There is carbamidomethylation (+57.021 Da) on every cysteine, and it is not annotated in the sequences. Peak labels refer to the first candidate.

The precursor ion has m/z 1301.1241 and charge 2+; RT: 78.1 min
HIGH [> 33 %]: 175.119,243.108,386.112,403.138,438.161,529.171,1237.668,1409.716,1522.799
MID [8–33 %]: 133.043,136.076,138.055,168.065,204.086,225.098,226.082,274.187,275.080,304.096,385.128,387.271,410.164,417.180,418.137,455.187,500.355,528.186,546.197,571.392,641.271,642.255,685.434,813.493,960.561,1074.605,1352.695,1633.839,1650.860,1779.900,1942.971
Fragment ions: {"y1 +R": 175.119, "y2 +V": 274.187, "y3 +L": 387.271, "y4 +L": 500.355, "y5 +A": 571.392, "y6 +N": 685.434, "y7 +Q": 813.493, "y8 +F": 960.561, "y9 +N": 1074.605, "y10 +Y": 1237.668, "y11 +D": 1352.695, "y12 +G": 1409.716, "y13 +L": 1522.799, "y14 +Q": 1650.860, "y15 +E": 1779.900, "y16 +Y": 1942.971, "b2 +QN": 243.108, "b3 +C": 403.138, "b4 +E[Methyl]": 546.197, "y14-17": 1633.839, "b2-18": 225.098, "b2-17": 226.082, "b3-18": 385.128, "b3-17": 386.112, "b4-18": 528.186, "b4-17": 529.171, "b5-18": 641.271, "b5-17": 642.255, "internal NC": 275.080, "internal CE[Methyl]": 304.096, "internal CE[Methyl]L": 417.180, "internal NCE[Methyl]": 418.137, "immonium C(cam)": 133.043, "immonium Y": 136.076}
Ranking:
1) QNCE[Methyl]LYEQLGDYNFQNALLVR, fairly confident, 90%
Modifications: methylation on E4
Elemental formula: C114H173N31O37S
Bonds covered: 19 of 20
Measured neutral mass: 2600.234 Da
Order not shown by the fragments: Q1-N2

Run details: Digestion protease: trypsin. Instrument = Q Exactive.